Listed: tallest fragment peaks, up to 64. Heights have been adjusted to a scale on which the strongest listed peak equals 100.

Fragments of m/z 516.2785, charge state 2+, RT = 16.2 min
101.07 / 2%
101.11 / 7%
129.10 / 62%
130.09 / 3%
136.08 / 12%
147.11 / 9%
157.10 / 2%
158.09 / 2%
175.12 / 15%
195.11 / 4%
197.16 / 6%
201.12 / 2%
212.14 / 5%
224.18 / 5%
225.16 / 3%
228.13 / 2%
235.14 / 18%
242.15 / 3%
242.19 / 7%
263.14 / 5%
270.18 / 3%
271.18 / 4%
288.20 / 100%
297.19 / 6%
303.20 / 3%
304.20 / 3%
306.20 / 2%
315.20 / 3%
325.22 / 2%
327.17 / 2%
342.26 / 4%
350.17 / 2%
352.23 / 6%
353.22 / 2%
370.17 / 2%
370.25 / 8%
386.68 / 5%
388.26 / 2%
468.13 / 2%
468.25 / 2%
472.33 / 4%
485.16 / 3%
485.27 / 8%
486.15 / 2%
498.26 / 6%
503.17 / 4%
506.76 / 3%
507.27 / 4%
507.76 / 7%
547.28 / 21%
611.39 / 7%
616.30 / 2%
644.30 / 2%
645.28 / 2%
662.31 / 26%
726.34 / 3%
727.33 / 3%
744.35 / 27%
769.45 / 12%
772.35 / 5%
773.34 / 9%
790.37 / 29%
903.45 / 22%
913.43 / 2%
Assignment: KLQN(+0.98)GSDIR (confident)
Modified residues: deamidation on N4
Chemical formula: C42H74N14O16
Theoretical neutral mass: 1030.5407 Da
Precursor error: +1.7 ppm
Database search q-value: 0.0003
Measured neutral mass: 1030.542 Da
Residues the ladder does not order: G5-D7
Fragment matches: 175.12 -> y(1), 288.20 -> y(2), 547.28 -> y(5), 662.31 -> y(6), 790.37 -> y(7), 903.45 -> y(8), 242.19 -> b(2), 370.25 -> b(3), 485.27 -> b(4), 744.35 -> b(7), 158.09 -> y(1)-NH3, 271.18 -> y(2)-NH3, 644.30 -> y(6)-H2O, 645.28 -> y(6)-NH3, 772.35 -> y(7)-H2O, 773.34 -> y(7)-NH3, 386.68 -> y(7)-H2O^2, 224.18 -> b(2)-H2O, 225.16 -> b(2)-NH3, 352.23 -> b(3)-H2O, 353.22 -> b(3)-NH3, 468.25 -> b(4)-NH3, 263.14 -> b(5)-NH3^2, 726.34 -> b(7)-H2O, 727.33 -> b(7)-NH3, 101.11 -> a(1), 507.76 -> precursor-NH3^2, 242.15 -> int. LQ, 101.07 -> immonium Q

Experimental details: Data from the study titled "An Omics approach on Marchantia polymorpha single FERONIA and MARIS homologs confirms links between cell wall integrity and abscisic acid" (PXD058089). The sample comes from Marchantia polymorpha. Experimental condition: run type: fraction series; material: thallus with rhizoids; pooled conditions: Tak-1, Tak-2, Mpfer-1, Mpmri-1; extract: strong cation exchange fractionation; fraction: SCX fraction 7. The enzyme used for digestion was trypsin. Instrument: Q Exactive Plus; fragmentation: HCD.